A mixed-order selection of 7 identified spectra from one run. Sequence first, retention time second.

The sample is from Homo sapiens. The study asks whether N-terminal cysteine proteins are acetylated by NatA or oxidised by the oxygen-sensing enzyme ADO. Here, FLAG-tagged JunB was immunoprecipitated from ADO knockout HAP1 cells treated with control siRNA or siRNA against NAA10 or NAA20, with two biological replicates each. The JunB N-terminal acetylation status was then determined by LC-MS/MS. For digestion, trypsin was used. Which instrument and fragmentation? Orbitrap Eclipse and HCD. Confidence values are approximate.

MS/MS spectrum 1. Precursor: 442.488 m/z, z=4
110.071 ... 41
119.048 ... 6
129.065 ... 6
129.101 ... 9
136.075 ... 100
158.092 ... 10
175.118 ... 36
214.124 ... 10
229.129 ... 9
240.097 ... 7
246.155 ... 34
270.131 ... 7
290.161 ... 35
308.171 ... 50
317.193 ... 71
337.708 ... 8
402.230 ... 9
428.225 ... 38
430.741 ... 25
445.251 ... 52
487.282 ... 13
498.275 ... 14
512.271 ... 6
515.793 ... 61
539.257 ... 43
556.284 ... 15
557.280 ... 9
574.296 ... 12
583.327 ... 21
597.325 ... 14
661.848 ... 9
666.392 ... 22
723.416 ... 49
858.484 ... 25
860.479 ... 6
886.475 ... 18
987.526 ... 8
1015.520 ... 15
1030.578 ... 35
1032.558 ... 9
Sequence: GIHPIRIADGYEQAAR
Match confidence: confident
Peaks accounted for: 175.118 (y1) | 246.155 (y2) | 317.193 (y3) | 445.251 (y4) | 574.296 (y5) | 308.171 (b3) | 337.708 (b6++) | 487.282 (b9++) | 1030.578 (b10) | 515.793 (b10++) | 597.325 (b11++) | 661.848 (b12++) | 158.092 (y1-NH3) | 229.129 (y2-NH3) | 428.225 (y4-NH3) | 556.284 (y5-H2O) | 290.161 (b3-H2O) | 666.392 (int PIRIAD) | 110.071 (imm H) | 136.075 (imm Y)
tR = 32.0 min

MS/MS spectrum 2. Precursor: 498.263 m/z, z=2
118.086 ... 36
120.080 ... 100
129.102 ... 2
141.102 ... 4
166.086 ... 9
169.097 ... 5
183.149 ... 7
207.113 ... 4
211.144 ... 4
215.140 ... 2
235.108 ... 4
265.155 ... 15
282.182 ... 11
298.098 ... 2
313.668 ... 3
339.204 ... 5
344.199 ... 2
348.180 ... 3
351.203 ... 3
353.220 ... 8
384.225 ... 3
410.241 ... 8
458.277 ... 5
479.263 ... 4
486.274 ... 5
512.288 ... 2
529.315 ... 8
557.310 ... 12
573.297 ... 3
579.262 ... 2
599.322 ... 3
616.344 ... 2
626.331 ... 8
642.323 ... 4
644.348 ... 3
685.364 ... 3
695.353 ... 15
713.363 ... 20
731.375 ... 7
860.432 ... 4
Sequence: APIAGFSSFV
Match confidence: confident
Peaks accounted for: 118.086 (y1) | 265.155 (y2) | 169.097 (b2) | 282.182 (b3) | 353.220 (b4) | 410.241 (b5) | 557.310 (b6) | 644.348 (b7) | 731.375 (b8) | 626.331 (b7-H2O) | 713.363 (b8-H2O) | 860.432 (b9-H2O) | 141.102 (a2) | 529.315 (a6) | 616.344 (a7) | 183.149 (int PI-CO) | 207.113 (int FS-CO) | 211.144 (int PI) | 235.108 (int FS) | 339.204 (int PIAG) | 486.274 (int PIAGF) | 120.080 (imm F)
tR = 65.7 min

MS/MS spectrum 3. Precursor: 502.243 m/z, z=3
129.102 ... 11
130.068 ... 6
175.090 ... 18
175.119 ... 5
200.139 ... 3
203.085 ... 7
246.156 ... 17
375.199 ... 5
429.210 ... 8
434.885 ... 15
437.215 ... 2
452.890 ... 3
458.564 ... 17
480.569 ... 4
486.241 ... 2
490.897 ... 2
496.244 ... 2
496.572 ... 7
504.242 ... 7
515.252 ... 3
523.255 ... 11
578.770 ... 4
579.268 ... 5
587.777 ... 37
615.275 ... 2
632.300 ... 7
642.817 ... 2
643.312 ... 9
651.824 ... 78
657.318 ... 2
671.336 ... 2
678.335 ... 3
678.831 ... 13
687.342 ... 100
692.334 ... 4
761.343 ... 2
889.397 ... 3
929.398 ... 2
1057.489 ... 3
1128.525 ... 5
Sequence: MAKERQEQEEAR
Match confidence: confident
Peaks accounted for: 175.119 (y1) | 246.156 (y2) | 375.199 (y3) | 504.242 (y4) | 632.300 (y5) | 761.343 (y6) | 889.397 (y7) | 523.255 (y8++) | 587.777 (y9++) | 651.824 (y10++) | 434.885 (y10+++) | 687.342 (y11++) | 458.564 (y11+++) | 203.085 (b2) | 437.215 (b7++) | 615.275 (y5-NH3) | 578.770 (y9-H2O++) | 579.268 (y9-NH3++) | 642.817 (y10-H2O++) | 643.312 (y10-NH3++) | 678.335 (y11-H2O++) | 678.831 (y11-NH3++) | 175.090 (a2) | 496.244 (precursor-H2O+++) | 496.572 (precursor-NH3+++) | 200.139 (int AK)
tR = 15.7 min

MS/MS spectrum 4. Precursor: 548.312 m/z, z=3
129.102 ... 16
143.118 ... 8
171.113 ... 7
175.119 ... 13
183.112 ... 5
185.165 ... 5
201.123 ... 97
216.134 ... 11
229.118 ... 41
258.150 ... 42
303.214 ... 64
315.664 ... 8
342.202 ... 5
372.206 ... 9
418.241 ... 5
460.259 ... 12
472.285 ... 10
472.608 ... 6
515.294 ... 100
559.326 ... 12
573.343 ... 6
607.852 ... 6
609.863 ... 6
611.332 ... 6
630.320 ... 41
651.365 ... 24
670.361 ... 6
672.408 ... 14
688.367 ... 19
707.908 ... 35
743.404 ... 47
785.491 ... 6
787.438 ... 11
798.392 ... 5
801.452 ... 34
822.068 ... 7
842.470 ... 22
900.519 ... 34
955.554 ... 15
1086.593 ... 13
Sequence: DLLSKMLVIDPDKR
Match confidence: confident
Peaks accounted for: 175.119 (y1) | 303.214 (y2) | 418.241 (y3) | 515.294 (y4) | 258.150 (y4++) | 630.320 (y5) | 315.664 (y5++) | 743.404 (y6) | 372.206 (y6++) | 842.470 (y7) | 955.554 (y8) | 1086.593 (y9) | 607.852 (y10++) | 651.365 (y11++) | 707.908 (y12++) | 229.118 (b2) | 342.202 (b3) | 688.367 (b6) | 801.452 (b7) | 900.519 (b8) | 670.361 (b6-H2O) | 201.123 (a2) | 216.134 (int SK) | 460.259 (int LSKM)
tR = 58.1 min

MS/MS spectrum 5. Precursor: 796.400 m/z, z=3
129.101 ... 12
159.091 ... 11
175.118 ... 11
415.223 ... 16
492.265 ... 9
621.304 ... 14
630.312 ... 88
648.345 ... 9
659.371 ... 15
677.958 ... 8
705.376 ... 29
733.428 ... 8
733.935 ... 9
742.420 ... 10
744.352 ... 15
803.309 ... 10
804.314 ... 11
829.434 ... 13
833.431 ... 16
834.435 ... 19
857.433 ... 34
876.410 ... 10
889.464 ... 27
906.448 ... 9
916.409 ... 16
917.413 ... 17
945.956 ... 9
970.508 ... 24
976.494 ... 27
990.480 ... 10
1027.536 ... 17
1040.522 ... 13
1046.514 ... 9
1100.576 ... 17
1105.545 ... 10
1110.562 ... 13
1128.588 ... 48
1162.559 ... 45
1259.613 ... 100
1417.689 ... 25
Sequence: LMRDNNLLGTPGESTEEELLR
Match confidence: confident
Peaks accounted for: 175.118 (y1) | 659.371 (y5) | 889.464 (y7) | 976.494 (y8) | 1105.545 (y9) | 1162.559 (y10) | 1259.613 (y11) | 1417.689 (y13) | 630.312 (b5) | 744.352 (b6) | 857.433 (b7) | 970.508 (b8) | 1027.536 (b9) | 1128.588 (b10) | 621.304 (y11-H2O++) | 1110.562 (b10-H2O) | 829.434 (a7)
tR = 53.2 min

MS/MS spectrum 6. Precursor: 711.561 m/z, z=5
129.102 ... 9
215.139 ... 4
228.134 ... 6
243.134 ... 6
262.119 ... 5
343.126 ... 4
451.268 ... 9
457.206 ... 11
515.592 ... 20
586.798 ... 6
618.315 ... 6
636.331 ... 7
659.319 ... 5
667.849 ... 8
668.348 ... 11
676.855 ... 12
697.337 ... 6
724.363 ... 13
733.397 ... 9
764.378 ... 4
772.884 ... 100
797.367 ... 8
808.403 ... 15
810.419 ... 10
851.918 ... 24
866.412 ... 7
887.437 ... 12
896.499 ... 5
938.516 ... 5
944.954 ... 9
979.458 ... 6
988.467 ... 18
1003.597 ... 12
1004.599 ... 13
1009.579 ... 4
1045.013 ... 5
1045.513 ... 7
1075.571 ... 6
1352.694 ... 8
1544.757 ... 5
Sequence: LNNDPGWKNLTVILSDASAPGEGEHKIMDYIR
Match confidence: confident
Peaks accounted for: 451.268 (y3) | 697.337 (y5) | 810.419 (y6) | 938.516 (y7) | 1075.571 (y8) | 724.363 (y12++) | 1544.757 (y13) | 772.884 (y13++) | 515.592 (y13+++) | 808.403 (y14++) | 851.918 (y15++) | 887.437 (y16++) | 944.954 (y17++) | 988.467 (y18++) | 659.319 (y18+++) | 1045.013 (y19++) | 228.134 (b2) | 457.206 (b4) | 797.367 (b7) | 1352.694 (b12) | 676.855 (b12++) | 733.397 (b13++) | 764.378 (y13-NH3++) | 979.458 (y18-H2O++) | 618.315 (b11-H2O++) | 667.849 (b12-H2O++) | 215.139 (int LT) | 668.348 (b12-H2O++ M+1) | 1045.513 (y19++ M+1)
tR = 63.5 min

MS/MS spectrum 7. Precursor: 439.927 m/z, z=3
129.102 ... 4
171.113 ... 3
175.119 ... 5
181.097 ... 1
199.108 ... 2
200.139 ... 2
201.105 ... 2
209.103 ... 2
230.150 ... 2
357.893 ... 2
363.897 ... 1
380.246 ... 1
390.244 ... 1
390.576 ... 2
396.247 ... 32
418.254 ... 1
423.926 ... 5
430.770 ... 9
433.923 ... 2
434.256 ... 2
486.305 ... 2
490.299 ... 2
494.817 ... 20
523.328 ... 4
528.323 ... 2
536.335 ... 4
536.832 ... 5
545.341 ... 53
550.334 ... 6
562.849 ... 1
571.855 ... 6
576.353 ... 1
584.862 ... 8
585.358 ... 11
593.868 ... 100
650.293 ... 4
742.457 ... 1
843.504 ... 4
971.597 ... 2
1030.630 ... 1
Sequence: MPTKTLRITTR
Match confidence: confident
Peaks accounted for: 175.119 (y1) | 490.299 (y4) | 380.246 (y6++) | 430.770 (y7++) | 494.817 (y8++) | 545.341 (y9++) | 363.897 (y9+++) | 593.868 (y10++) | 396.247 (y10+++) | 742.457 (y6-NH3) | 843.504 (y7-NH3) | 971.597 (y8-NH3) | 486.305 (y8-NH3++) | 536.335 (y9-H2O++) | 536.832 (y9-NH3++) | 584.862 (y10-H2O++) | 585.358 (y10-NH3++) | 201.105 (a2) | 433.923 (precursor-H2O+++) | 434.256 (precursor-NH3+++) | 171.113 (int PT-CO) | 181.097 (int PT-H2O) | 199.108 (int PT) | 230.150 (int TK)
tR = 21.6 min